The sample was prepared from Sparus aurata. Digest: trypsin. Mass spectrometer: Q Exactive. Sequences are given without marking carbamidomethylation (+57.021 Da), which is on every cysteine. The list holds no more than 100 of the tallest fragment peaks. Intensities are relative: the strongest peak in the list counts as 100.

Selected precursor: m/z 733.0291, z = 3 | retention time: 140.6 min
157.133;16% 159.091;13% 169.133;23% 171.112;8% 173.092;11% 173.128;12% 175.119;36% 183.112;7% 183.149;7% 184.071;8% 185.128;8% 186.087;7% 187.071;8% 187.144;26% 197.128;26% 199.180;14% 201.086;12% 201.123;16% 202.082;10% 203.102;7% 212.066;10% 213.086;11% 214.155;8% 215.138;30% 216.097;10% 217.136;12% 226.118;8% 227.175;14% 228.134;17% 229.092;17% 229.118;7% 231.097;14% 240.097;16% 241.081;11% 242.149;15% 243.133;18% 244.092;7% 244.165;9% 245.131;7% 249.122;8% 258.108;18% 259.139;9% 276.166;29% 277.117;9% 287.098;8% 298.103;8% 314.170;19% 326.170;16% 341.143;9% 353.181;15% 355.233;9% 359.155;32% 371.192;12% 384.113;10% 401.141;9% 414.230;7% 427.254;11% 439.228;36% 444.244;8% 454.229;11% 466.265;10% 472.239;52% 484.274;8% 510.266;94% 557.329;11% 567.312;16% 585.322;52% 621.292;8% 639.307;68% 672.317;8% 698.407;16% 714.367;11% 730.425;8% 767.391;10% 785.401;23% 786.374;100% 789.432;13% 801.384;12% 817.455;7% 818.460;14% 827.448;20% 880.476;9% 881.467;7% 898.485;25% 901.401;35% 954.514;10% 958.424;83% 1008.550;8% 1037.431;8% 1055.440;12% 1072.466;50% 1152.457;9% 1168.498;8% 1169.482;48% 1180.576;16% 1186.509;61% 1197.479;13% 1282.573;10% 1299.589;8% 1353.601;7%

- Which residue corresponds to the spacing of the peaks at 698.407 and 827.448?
  Observed 129.041, residue mass 129.043, matched to glutamate (E).

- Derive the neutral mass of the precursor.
  2196.065 Da, i.e. (m/z − 1.00728) × 3.

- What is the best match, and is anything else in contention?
  ITEQLIEAINNGDFEAYTR [0.99]

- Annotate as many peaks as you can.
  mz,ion
157.133,int AI-CO
173.092,int EA-CO
175.119,y1
185.128,int AI
187.144,a2
197.128,b2-H2O
199.180,int LI-CO
201.086,int EA
203.102,int TE-CO
213.086,int TE-H2O
214.155,int QL-CO
215.138,b2
227.175,int LI
228.134,int IN
229.092,int NN
231.097,int TE
240.097,int EQ-H2O
242.149,int QL
243.133,int IE
249.122,int FE-CO
258.108,int EQ
259.139,y2-NH3
276.166,y2
277.117,int FE
287.098,int NGD
314.170,int IEA
326.170,b3-H2O
341.143,int TEQ-H2O
353.181,int EQL-H2O
355.233,int QLI
359.155,int TEQ
371.192,int EQL
401.141,int NNGD
427.254,int LIEA
439.228,y3
444.244,a4
454.229,b4-H2O
472.239,b4
484.274,int EQLI
510.266,y4
557.329,a5
567.312,b5-H2O
585.322,b5
621.292,y5-H2O
639.307,y5
698.407,b6
786.374,y6
827.448,b7
880.476,b8-H2O
881.467,b8-NH3
898.485,b8
901.401,y7
958.424,y8
1055.440,y9-NH3
1072.466,y9
1168.498,y10-H2O
1169.482,y10-NH3
1186.509,y10
1282.573,y11-NH3
1299.589,y11
1353.601,y12-NH3

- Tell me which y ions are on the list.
  y1, y2, y3, y4, y5, y6, y7, y8, y9, y10 and y11.

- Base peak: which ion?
  The identity of the m/z 786.374 peak is y6: the last 6 residues (FEAYTR), charge 1+.